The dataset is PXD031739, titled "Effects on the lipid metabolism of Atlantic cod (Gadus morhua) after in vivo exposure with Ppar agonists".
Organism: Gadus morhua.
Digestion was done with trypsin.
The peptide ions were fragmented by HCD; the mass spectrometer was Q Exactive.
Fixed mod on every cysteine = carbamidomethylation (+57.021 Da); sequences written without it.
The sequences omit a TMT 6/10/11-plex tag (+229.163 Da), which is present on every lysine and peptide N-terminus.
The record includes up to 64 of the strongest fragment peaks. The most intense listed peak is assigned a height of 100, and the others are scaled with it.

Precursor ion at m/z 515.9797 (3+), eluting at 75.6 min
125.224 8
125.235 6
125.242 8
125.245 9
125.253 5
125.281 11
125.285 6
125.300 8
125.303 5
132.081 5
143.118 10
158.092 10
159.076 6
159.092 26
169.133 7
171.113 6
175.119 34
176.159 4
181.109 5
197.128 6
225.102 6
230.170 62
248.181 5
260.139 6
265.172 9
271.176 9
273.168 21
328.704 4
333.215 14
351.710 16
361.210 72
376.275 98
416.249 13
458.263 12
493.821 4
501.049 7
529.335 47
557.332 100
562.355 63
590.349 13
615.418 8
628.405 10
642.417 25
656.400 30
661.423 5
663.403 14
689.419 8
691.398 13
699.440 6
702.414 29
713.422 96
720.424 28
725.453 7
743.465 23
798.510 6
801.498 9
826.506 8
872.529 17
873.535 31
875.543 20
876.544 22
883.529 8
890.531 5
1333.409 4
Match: MPVVGLGTWK [0.99]
Elemental formula: C67[13C]8H122N14[15N]2O16S
Monoisotopic mass: 1544.9155 Da
Mass error: +1.2 ppm
Share of listed intensity explained: 67%
Backbone bonds with an ion: 9 of 9
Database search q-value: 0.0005
Source protein: alcohol dehydrogenase (NADP(+)) (A0A8C4Z319)
Organism: Gadus morhua
Fragment assignments: internal GL-CO at 143.12; internal GT at 159.08; immonium W at 159.09; internal PV-CO at 169.13; internal GL at 171.11; internal PV at 197.13; intact tag at 230.17; y2-NH3²⁺ at 273.17; a1 at 333.22; y4-H2O²⁺ at 351.71; b1 at 361.21; y1 at 376.28; b2 at 458.26; a3 at 529.34; b3 at 557.33; y2 at 562.36; a4 at 628.41; b4 at 656.40; y3 at 663.40; y4-H2O at 702.41; b5 at 713.42; y4 at 720.42; a6 at 798.51; b6 at 826.51; b7 at 883.53; y6 at 890.53